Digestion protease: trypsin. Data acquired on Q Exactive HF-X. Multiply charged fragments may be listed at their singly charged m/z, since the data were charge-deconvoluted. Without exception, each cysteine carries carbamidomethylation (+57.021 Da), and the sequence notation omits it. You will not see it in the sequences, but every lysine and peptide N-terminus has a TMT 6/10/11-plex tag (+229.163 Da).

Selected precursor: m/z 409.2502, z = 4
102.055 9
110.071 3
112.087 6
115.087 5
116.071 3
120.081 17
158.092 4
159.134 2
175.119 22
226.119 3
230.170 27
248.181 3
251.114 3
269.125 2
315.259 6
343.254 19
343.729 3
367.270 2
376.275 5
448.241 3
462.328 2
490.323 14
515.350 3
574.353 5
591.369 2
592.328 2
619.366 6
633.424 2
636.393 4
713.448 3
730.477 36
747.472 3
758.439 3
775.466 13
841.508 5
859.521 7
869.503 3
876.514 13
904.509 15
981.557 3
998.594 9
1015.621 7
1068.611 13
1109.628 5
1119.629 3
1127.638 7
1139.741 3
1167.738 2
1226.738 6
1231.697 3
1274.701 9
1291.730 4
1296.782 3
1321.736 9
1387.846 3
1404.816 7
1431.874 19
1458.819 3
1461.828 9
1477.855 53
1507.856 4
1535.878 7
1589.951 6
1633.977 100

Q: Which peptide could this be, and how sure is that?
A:
- LFEREPTKR - 0.99

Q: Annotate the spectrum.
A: 102.055 immonium E, 112.087 immonium R-NH3, 120.081 immonium F, 158.092 y1-NH3, 175.119 y1, 230.170 tag ion, 315.259 a1, 343.254 b1, 462.328 a2, 490.323 b2, 515.350 y2-NH3, 591.369 a3, 619.366 b3, 633.424 y3, 713.448 y4-NH3, 730.477 y4, 747.472 a4, 758.439 b4-NH3, 775.466 b4, 841.508 y5-H2O, 859.521 y5, 876.514 a5, 904.509 b5, 998.594 y6-NH3, 1015.621 y6, 1127.638 y7-NH3, 1274.701 y8-NH3, 1291.730 y8, 1633.977 precursor

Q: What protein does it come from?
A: Protein kinase C delta type (PRKCD, Q05655), residues 582 to 590.

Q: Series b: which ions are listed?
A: b1, b2, b3, b4 and b5.

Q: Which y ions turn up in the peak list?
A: y1, y3, y4, y5, y6 and y8.

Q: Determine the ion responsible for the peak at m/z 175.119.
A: The peak at m/z 175.119 is y1: the last residue (R), charge 1+.